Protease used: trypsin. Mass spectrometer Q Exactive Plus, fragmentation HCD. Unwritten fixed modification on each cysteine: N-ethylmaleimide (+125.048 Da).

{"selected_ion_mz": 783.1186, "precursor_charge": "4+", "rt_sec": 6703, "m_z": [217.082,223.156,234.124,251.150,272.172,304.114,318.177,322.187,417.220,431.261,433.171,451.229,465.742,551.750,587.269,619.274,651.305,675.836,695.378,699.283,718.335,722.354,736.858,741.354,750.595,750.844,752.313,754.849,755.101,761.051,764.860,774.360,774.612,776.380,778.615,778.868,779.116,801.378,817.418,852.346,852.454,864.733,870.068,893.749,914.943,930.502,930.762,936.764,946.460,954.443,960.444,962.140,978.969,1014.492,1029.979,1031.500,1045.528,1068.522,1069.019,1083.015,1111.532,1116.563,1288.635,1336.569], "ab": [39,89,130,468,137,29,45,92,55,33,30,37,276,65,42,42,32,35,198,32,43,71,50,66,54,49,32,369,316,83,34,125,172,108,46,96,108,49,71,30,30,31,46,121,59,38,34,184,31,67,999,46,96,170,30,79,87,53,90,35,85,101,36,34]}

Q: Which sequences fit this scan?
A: LHAEAEQEGHAQNLEEQLGDLREDNQR
How sure: 0.99
Not ruled out: nothing close

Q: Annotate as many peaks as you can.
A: 960.444: y25^3, 251.150: b2, 754.849: y26^4, 755.101: y26^4+i, 465.742: y7^2, 936.764: y24^3, 893.749: y23^3, 779.116: precursor-NH3^4+i, 978.969: y16^2, 778.868: precursor-NH3^4, 322.187: b3, 223.156: a2, 1111.532: y19^2, 722.354: y18^3, 741.354: y19^3, 551.750: b10^2, 914.943: y15^2, 417.220: y3, 736.858: y12^2, 801.378: y13^2, 778.615: precursor-H2O^4, 870.068: y22^3, 587.269: b11^2, 451.229: b4, 1083.015: y18^2, 764.860: b14^2, 651.305: b6